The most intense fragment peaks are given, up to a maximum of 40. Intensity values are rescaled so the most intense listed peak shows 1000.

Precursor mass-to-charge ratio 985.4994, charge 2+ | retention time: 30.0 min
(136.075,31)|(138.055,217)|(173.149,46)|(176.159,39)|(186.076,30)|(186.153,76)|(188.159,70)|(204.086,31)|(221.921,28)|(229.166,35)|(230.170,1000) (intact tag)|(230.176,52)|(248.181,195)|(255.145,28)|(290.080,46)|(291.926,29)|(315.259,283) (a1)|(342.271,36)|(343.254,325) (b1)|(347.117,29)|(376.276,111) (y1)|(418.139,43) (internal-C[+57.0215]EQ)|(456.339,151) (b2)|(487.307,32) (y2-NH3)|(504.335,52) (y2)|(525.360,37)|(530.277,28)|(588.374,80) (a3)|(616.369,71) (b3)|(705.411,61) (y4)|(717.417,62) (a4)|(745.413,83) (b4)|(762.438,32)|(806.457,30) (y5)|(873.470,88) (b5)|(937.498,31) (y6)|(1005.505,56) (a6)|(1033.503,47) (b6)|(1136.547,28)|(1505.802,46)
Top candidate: [+229.1629]-ILC[+57.0215]EQC[+57.0215]MTSNQK[+229.1629] - firm
Monoisotopic mass: 1968.9837 Da
Mass error: +0.3 ppm
Explained intensity: 69%
Backbone bonds with an ion: 10 of 11
Protein match: GATA zinc finger domain containing 2B (Gatad2b, A0A0G2JZR6)
Species: Rattus norvegicus
Residues whose order the peaks leave open: S9-N10

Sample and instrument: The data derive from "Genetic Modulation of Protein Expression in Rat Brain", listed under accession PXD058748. The sample originates from Rattus norvegicus. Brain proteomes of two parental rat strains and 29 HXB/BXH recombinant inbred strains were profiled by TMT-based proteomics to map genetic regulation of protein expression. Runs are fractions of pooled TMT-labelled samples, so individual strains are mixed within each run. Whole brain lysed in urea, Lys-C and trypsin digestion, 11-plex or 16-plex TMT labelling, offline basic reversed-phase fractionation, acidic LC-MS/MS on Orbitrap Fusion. Experimental condition: material: whole brain. Digest: trypsin. Instrument: Orbitrap Fusion (fragmentation by HCD).